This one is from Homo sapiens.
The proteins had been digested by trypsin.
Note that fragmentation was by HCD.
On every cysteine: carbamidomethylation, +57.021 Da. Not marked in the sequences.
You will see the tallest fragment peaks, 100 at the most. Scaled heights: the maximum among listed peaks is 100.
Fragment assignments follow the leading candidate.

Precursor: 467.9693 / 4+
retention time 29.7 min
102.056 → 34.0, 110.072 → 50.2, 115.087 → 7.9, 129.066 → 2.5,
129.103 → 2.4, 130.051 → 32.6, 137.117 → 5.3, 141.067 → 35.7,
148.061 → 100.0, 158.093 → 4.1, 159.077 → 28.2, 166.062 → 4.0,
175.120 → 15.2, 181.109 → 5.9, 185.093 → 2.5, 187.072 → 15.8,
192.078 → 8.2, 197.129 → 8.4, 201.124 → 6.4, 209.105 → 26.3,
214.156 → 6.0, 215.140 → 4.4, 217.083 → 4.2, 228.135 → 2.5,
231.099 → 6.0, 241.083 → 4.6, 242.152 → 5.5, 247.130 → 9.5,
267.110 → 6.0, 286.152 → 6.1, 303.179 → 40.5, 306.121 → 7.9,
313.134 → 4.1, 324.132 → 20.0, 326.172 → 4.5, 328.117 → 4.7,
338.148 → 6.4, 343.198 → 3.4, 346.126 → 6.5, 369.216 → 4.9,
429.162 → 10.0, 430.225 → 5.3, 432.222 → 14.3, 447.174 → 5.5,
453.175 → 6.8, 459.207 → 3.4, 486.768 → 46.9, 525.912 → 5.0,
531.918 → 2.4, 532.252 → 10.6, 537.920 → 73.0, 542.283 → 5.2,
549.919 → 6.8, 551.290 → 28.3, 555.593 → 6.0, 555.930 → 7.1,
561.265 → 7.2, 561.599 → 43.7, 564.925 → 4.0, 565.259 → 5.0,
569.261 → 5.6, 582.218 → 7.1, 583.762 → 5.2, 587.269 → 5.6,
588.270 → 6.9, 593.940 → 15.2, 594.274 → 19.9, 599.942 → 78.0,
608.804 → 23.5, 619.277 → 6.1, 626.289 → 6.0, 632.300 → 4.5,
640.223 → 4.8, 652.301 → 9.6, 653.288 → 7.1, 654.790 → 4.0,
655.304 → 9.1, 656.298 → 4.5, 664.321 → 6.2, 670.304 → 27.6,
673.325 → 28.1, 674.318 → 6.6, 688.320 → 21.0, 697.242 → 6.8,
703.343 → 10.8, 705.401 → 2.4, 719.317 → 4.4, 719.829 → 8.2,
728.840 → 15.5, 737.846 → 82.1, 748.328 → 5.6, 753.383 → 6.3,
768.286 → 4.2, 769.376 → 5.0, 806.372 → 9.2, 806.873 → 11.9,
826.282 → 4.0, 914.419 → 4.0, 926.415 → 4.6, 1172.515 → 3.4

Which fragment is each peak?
{"y1": 175.120, "y2": 303.179, "y3": 432.222, "y4": 561.265, "y5": 632.300, "y6": 703.343, "y7++": 430.225, "y8++": 486.768, "y9++": 551.290, "y10++": 608.804, "y11++": 673.325, "y12++": 737.846, "y13++": 806.372, "y13+++": 537.920, "y14+++": 561.599, "y15+++": 599.942, "b2": 187.072, "b7": 768.286, "b10++": 583.762, "b11++": 619.277, "b13++": 719.317, "y1-NH3": 158.093, "y2-NH3": 286.152, "y9-H2O++": 542.283, "y11-H2O++": 664.321, "y12-H2O++": 728.840, "a2": 159.077, "AH-CO internal": 181.109, "AH internal": 209.105, "HE internal": 267.110, "DAH internal": 324.132, "AHE internal": 338.148, "DAHE internal": 453.175, "imm. E": 102.056, "imm. H": 110.072, "y13++ 13C": 806.873}

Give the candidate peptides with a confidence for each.
  ADAHEEDELRAAEEQR (high, 99%)

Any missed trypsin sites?
missed=1; after R10.